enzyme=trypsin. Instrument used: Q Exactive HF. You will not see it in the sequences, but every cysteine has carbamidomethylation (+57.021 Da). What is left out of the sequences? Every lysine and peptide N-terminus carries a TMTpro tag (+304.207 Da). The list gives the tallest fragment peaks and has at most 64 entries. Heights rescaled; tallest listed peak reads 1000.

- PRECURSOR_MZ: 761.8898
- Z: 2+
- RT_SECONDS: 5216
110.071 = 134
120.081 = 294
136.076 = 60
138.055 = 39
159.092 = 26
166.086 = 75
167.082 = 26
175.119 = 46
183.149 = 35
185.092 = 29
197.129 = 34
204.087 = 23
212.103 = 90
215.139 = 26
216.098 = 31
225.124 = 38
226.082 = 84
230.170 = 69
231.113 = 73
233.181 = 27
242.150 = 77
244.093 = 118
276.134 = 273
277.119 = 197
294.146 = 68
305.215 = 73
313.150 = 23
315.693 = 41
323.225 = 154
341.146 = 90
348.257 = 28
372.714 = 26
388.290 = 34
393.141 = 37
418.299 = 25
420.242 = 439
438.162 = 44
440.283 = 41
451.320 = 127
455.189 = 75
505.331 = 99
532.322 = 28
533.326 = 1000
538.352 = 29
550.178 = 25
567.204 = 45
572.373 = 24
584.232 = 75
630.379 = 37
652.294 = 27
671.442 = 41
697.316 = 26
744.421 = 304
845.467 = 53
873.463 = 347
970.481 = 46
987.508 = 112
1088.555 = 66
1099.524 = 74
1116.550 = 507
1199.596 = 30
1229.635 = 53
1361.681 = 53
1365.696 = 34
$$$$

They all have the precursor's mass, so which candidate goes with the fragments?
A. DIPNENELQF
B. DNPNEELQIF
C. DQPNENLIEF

Option A.

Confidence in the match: 0.99
Annotated peaks: imm(F) (120.08) | y1+ (166.09) | internal PN (212.10) | internal NE-CO (216.10) | internal NE-H2O (226.08) | internal LQ (242.15) | internal NE (244.09) | y2-H2O+ (276.13) | y2-NH3+ (277.12) | y2+ (294.15) | cleaved tag (305.22) | internal PNE (341.15) | b1+ (420.24) | internal PNEN (455.19) | a2+ (505.33) | b2+ (533.33) | internal PNENE (584.23) | b3+ (630.38) | internal PNENEL (697.32) | b4+ (744.42) | a5+ (845.47) | b5+ (873.46) | b6-NH3+ (970.48) | b6+ (987.51) | a7+ (1088.56) | b7-NH3+ (1099.52) | b7+ (1116.55) | b8+ (1229.64)